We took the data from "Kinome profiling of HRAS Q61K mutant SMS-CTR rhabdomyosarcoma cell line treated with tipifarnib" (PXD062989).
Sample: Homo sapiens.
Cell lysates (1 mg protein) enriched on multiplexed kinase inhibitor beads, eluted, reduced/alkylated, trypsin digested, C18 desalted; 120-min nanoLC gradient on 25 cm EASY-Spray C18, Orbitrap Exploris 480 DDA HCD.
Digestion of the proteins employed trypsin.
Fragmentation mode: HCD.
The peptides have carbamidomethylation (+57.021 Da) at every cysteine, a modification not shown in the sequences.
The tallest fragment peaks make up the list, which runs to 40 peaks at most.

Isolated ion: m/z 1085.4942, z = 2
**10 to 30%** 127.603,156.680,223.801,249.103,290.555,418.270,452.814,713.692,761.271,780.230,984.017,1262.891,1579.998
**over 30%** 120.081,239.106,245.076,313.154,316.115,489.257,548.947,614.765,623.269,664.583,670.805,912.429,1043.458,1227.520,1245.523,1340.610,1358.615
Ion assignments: 120.08: imm. F, 245.08: int. DE, 313.15: y2, 316.12: int. ADE, 623.27: b11++, 670.81: b12-H2O++, 912.43: b8, 1043.46: b9, 1227.52: b11-H2O, 1245.52: b11, 1340.61: b12-H2O, 1358.62: b12
Top candidate: HLLSSDQMMDSILADEAFF (90%)
Modifications: none
Molecular formula: C95H144N22O32S2
Precursor mass error: -0.9 ppm
Share of listed intensity explained: 52%
Bonds covered: 5 of 18
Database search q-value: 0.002
Source protein: DNA-dependent protein kinase catalytic subunit (PRKDC, P78527)
Location: 533-551
Protein's organism: Homo sapiens
Neutral mass: 2168.974 Da
Residues the ladder does not order: H1-M8, D10-S11, L13-A17